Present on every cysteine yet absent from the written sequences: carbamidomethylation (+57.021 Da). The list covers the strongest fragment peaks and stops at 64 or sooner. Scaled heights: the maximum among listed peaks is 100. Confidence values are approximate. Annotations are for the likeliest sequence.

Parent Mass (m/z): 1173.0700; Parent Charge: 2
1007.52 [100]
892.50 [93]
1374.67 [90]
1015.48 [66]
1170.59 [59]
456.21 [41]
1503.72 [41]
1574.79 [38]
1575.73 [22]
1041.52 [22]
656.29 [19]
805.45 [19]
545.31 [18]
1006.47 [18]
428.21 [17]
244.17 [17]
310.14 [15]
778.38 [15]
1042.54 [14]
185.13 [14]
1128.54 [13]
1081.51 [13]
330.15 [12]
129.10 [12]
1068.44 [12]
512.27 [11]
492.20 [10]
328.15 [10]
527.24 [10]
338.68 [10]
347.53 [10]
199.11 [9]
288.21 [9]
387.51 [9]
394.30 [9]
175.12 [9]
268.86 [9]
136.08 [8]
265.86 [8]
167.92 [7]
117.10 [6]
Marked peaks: 175.12 y1; 288.21 y2; 545.31 y4; 805.45 y6; 892.50 y7; 1007.52 y8; 1170.59 y9; 1374.67 y11; 1503.72 y12; 1574.79 y13; 1015.48 y17^2+; 185.13 b2; 1006.47 y17-H2O^2+; 199.11 internal PT; 328.15 internal PTE; 330.15 internal MPT; 456.21 internal PTEQ; 656.29 internal PTEQAE; 136.08 Y immonium
Suggested sequence: LAMPTEQAEGFYN(deam)SFLEQLR
Confidence: probable, 90%
Mods: deamidation on N13
Calculated monoisotopic mass: 2344.1045 Da
Matched intensity: 71%
Bond coverage: 12 of 19
Taxon: Homo sapiens
Precursor neutral mass: 2344.125 Da
Order not fixed by the main ion series: L1-A2, P4-Q7, G10-F11, F15-L16, E17-Q18

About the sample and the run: The analysed material came from Homo sapiens. Fragmentation used: HCD.